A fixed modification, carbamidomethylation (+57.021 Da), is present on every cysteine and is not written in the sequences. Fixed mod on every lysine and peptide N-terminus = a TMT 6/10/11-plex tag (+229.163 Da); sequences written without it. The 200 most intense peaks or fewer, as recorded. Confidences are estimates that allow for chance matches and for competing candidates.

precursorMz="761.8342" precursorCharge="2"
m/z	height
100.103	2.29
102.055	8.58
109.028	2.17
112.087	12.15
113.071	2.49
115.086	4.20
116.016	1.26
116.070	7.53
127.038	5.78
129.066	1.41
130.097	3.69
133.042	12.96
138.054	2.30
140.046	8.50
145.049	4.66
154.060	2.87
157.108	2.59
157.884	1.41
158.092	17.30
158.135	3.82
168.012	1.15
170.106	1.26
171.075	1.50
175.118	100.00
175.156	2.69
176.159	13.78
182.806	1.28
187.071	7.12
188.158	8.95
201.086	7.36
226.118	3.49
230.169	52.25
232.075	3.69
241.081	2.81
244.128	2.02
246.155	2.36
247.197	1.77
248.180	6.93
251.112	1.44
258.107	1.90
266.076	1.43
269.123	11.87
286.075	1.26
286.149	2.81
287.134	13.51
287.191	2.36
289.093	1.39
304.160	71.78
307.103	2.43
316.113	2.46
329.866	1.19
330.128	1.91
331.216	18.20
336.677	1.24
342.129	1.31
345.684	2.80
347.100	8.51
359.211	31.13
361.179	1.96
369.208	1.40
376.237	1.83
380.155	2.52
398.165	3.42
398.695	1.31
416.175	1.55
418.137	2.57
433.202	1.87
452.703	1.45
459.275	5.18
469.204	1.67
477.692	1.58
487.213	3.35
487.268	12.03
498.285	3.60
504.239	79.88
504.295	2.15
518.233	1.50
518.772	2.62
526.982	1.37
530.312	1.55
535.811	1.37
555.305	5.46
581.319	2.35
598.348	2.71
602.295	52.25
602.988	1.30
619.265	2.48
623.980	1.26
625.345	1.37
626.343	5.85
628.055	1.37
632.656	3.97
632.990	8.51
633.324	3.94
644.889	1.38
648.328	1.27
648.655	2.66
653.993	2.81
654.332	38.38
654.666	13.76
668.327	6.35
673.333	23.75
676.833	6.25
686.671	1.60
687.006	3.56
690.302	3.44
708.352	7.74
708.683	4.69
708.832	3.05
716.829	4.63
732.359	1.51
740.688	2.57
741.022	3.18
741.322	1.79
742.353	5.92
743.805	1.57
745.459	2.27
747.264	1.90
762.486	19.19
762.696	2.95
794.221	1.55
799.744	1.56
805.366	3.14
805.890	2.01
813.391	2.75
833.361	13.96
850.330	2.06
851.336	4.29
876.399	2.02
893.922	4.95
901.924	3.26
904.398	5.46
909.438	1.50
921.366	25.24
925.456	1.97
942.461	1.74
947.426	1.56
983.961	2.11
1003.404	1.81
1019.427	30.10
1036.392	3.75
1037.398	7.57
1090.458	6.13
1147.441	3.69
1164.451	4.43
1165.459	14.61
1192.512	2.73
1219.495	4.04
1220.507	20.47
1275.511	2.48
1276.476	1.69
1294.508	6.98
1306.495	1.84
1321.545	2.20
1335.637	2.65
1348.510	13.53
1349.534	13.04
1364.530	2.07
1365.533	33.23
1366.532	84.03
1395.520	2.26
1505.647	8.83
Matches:
- EQDACADAEER 99%
Modified residues: only the fixed ones
Elemental formula: C56[13C]4H96N17[15N]O26S
Theoretical neutral mass: 1521.6568 Da
Precursor mass error: -2.0 ppm
Explained intensity: 53%
Backbone bonds with an ion: 10 of 10
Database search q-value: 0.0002
Protein's organism: Nematostella vectensis
Neutral mass: 1521.654 Da
Labelled peaks:
175.118  y1
304.160  y2
433.202  y3
504.239  y4
619.265  y5
690.302  y6
850.330  y7
921.366  y8
1036.392  y9
1164.451  y10
359.211  b1
487.268  b2
602.295  b3
673.333  b4
833.361  b5
904.398  b6
1019.427  b7
1090.458  b8
1219.495  b9
157.108  y1-18
158.092  y1-17
286.149  y2-18
287.134  y2-17
416.175  y3-17
487.213  y4-17
331.216  a1
459.275  a2
805.366  a5
876.399  a6
187.071  int. DA
201.086  int. AE
232.075  int. AC
258.107  int. ADA
316.113  int. DAE
330.128  int. AEE
347.100  int. DAC
418.137  int. DACA
102.055  imm(E)
112.087  imm(R-17)
133.042  imm(C(cam))
230.169  whole tag

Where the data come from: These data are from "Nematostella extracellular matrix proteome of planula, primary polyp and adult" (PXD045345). The sample was taken from Nematostella vectensis. Mesoglea decellularized with N-lauryl-sarcosinate and water washes; proteins solubilized in 1 M DTT at 90 °C, TCA precipitated, SP3 trypsin digestion, TMT10plex labelling pooled as TMT9plex, offline high pH RP fractionation, LC-MS/MS on Q Exactive. Experimental condition: material: decellularized mesoglea (extracellular matrix). The proteins were cleaved with trypsin. Data acquired on Q Exactive.